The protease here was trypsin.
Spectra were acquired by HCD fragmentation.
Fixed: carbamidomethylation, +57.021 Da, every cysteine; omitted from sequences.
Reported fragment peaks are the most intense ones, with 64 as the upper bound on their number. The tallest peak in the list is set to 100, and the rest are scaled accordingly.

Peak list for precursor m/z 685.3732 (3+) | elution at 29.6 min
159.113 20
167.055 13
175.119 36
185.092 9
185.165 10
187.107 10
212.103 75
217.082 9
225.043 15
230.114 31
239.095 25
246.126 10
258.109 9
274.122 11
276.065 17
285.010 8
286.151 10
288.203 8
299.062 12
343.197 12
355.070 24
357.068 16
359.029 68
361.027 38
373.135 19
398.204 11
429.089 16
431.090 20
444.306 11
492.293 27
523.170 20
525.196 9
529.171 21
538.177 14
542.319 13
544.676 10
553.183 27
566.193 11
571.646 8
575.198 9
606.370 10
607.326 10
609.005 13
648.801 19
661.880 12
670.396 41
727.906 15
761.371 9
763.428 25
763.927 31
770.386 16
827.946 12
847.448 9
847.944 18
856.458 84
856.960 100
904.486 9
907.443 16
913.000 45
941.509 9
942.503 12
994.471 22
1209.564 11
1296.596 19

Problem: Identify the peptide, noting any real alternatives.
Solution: [Carbamyl]-SVLGEADQKGSLVAPDRLR
Confidence: near certain

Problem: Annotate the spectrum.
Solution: 856.960: y16++ iso1; 856.458: y16++; 212.103: b2-H2O+; 913.000: y17++; 670.396: y12++; 175.119: y1+; 230.114: b2+; 763.927: y14++ iso1; 763.428: y14++; 373.135: int. GEAD; 847.944: y16-NH3++; 727.906: y13++; 542.319: y10++; 609.005: y17+++; 343.197: b3+; 827.946: y15++; 661.880: y12-NH3++; 444.306: y3+; 606.370: y11++; 904.486: y17-NH3++; 847.448: y16-H2O++; 258.109: int. GEA; 288.203: y2+